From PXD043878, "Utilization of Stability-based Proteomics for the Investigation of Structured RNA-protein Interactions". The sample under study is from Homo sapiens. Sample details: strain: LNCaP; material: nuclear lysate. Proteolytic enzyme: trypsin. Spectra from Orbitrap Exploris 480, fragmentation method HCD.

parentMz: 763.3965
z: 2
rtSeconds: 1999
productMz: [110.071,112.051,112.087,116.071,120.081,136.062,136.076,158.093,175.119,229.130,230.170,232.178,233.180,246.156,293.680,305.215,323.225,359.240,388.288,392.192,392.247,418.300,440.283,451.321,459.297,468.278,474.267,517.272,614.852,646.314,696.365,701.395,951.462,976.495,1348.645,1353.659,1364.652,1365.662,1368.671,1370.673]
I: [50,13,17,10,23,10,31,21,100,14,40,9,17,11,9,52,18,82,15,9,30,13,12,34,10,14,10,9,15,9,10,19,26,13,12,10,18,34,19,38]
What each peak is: 175.119 -> y1, 246.156 -> y2, 359.240 -> y3, 474.267 -> y4, 392.247 -> b1, 158.093 -> y1-NH3, 229.130 -> y2-NH3, 112.087 -> immonium R-NH3, 305.215 -> tag ion
Possible sequences:
1. (+304.21)-SEVDGLM(+15.99)DLAR (very strong, 99%)
Modified residues: a TMTpro tag on the N-terminus and oxidation on M7
Explained intensity: 37%
Backbone bonds with an ion: 5 of 10
Protein match: Dehydrodolichyl diphosphate synthase complex subunit DHDDS (DHDDS, Q86SQ9)
Organism: Homo sapiens
Neutral mass: 1524.778 Da